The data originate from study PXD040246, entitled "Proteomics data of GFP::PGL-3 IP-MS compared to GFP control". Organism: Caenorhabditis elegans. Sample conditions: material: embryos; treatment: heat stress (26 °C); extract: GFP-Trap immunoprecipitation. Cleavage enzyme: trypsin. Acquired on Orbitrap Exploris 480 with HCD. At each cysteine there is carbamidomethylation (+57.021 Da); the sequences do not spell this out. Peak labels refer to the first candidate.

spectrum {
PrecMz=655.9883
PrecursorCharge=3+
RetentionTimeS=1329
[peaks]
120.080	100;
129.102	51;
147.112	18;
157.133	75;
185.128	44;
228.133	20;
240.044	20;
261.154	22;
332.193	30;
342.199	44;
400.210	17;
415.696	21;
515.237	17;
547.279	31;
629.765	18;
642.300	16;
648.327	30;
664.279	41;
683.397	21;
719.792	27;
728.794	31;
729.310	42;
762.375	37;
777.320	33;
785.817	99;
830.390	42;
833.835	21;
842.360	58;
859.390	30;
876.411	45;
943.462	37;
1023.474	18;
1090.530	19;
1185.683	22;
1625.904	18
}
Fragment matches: y1 147.112, y2 261.154, y3 332.193, y5 547.279, y6 648.327, y7 762.375, y8 876.411, y9 1023.474, b7 830.390, b7++ 415.696, b8 943.462, b9 1090.530, y1-H2O 129.102, y8-NH3 859.390, immonium F 120.080
Candidate peptides:
* ITKNDEELFNNTSQANK | 0.99
Modified residues: none | Chemical formula: C82H132N24O32 | Calculated mass: 1964.9439 Da | Precursor error: -0.4 ppm | Intensity explained: 44% | Protein match: Guanyl-specific ribonuclease pgl-1 (pgl-1, Q9TZQ3) | Location: 26-42 | Organism: Caenorhabditis elegans | Observed mass: 1964.943 Da | Termini: one end was not made by the enzyme | Order not fixed by the main ion series: I1-E7, S13-Q14